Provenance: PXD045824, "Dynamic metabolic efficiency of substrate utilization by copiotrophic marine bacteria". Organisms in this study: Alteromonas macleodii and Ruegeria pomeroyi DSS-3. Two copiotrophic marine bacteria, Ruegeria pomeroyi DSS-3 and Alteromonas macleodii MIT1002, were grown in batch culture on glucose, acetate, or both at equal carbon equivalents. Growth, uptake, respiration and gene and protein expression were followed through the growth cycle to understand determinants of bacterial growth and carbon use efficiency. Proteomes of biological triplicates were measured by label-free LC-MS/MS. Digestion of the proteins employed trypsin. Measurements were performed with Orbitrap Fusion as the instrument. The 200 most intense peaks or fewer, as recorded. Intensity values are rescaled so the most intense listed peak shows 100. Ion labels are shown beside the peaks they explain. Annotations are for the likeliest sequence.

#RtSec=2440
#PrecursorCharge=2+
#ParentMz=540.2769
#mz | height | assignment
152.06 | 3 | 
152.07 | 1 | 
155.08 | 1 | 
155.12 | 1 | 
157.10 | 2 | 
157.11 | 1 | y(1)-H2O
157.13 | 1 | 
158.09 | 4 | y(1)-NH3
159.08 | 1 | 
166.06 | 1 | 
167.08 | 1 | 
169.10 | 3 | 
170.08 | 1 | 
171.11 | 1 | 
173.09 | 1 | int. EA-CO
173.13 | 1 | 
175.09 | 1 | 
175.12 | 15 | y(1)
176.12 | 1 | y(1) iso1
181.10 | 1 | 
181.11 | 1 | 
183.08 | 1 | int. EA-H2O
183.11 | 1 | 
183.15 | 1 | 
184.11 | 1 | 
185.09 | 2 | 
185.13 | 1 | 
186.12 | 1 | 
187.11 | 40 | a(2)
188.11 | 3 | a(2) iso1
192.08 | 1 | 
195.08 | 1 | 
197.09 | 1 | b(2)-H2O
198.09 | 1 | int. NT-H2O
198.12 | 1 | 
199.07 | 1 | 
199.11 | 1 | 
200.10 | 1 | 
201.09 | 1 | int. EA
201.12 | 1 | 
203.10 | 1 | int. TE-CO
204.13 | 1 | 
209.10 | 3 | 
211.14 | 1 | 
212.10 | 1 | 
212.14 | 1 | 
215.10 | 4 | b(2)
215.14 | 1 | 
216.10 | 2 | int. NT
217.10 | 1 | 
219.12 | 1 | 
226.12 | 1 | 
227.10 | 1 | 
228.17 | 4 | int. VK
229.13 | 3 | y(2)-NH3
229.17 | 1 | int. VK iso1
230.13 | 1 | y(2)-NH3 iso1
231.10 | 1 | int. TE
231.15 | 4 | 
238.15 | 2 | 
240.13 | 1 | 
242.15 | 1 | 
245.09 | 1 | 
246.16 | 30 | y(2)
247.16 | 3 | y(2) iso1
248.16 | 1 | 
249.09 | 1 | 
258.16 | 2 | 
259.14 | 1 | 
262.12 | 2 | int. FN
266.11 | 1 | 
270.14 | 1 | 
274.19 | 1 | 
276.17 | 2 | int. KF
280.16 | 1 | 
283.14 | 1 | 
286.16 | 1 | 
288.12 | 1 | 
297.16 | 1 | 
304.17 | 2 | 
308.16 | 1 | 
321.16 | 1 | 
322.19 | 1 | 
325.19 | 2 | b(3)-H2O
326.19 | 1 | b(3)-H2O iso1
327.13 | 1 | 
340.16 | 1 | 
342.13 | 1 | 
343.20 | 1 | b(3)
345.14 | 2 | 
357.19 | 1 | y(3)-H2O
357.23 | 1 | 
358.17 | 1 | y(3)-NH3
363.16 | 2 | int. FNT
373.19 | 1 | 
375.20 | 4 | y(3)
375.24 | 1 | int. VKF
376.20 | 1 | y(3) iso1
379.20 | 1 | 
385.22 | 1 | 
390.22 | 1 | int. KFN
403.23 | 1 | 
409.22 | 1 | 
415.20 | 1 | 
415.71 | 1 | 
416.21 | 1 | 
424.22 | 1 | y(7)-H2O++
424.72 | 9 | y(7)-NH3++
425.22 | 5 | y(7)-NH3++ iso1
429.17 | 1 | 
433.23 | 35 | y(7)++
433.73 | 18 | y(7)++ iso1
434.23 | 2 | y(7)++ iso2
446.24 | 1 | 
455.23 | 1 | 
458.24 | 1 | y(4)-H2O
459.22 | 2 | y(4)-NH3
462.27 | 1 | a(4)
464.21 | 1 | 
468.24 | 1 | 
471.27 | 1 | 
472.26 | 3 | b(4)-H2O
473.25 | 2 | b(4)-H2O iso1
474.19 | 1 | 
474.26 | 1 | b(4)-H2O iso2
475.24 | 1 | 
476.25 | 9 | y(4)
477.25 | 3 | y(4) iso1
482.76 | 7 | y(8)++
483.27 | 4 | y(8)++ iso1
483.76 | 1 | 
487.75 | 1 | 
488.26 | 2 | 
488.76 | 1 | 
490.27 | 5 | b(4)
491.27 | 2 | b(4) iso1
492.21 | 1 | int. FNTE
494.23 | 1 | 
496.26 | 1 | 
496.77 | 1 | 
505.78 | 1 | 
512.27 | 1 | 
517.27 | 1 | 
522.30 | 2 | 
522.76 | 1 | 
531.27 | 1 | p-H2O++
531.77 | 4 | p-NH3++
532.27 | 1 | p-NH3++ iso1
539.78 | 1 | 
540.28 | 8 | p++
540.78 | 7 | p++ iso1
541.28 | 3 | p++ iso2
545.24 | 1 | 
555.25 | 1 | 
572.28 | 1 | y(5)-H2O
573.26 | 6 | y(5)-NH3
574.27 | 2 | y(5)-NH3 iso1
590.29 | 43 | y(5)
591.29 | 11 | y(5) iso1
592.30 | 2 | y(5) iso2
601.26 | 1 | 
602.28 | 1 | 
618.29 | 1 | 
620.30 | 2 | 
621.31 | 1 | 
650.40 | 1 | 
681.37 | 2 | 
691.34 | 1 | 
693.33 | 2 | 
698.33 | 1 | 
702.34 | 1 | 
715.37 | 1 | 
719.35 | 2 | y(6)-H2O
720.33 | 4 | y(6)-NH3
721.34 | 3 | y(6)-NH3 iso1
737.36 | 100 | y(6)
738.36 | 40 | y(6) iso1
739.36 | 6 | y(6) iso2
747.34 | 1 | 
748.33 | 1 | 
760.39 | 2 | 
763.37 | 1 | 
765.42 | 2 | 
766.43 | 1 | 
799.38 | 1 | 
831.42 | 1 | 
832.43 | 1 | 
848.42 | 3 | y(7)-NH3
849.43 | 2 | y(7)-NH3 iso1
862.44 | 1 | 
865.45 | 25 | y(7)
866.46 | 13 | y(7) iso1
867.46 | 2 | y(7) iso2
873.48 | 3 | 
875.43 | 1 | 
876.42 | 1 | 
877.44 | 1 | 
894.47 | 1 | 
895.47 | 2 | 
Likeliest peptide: DVKFNTEAR (99%)
PTMs: none | Molecular formula: C46H74N14O16 | Theoretical neutral mass: 1078.5407 Da | Matched intensity: 83% | Cleavages seen: 8 of 8 | Species: Ruegeria pomeroyi